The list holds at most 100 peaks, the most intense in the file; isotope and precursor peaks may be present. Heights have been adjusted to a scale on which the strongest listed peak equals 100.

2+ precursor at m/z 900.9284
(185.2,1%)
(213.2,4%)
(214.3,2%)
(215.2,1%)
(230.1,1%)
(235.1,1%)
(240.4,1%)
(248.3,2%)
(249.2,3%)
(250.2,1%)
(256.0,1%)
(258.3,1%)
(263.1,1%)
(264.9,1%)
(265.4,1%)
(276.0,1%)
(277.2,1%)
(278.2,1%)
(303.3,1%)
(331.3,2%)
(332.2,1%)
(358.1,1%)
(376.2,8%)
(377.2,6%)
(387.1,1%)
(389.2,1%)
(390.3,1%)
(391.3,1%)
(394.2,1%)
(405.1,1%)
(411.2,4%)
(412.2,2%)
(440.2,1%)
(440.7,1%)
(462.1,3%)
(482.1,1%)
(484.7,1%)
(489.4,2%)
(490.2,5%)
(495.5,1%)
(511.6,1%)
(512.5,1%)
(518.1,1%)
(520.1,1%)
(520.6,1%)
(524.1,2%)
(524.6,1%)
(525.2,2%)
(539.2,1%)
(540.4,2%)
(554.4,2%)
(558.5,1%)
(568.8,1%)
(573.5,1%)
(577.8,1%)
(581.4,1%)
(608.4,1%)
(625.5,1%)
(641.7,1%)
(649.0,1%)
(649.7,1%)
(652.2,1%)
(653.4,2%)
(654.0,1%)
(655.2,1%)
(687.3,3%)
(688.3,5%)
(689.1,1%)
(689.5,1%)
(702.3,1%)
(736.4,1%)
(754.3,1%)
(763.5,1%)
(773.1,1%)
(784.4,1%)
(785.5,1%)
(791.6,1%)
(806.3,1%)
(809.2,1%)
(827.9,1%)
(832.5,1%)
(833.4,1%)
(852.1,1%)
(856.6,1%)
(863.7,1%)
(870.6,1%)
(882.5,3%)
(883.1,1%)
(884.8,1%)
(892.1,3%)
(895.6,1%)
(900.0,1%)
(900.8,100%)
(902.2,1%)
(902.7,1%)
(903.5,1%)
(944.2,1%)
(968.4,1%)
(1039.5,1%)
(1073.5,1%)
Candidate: RVPEVEEEALEDEEK
Conf.: confident
Competing matches: n/a
Precursor mass error: -0.1 ppm
Share of listed intensity explained: 6%
From protein: U4/U6.U5 tri-snRNP-associated protein 1 (Sart1, Q9Z315)
Order taken from the database: R1-V2, P3-V5, E14-K15
Assigned peaks: 256.0 [b2], 276.0 [y2], 387.1 [y3-18], 405.1 [y3], 520.1 [y4], 581.4 [b5], 649.0 [y5], 833.4 [y7], 892.1 [parent-18^2], 968.4 [b8], 1039.5 [b9], 1073.5 [y9-18]

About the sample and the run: Species sampled: Mus musculus. Experimental condition: material: oncogene-expressing (E1A, HRas G12V) mouse embryonic fibroblasts; genotype: Rnf144b knockdown (shRNA); medium: DMEM with 10% FBS. The enzyme used for digestion was trypsin. Acquired on Orbitrap Eclipse with HCD. Expect fragment mass errors of up to 0.5 m/z.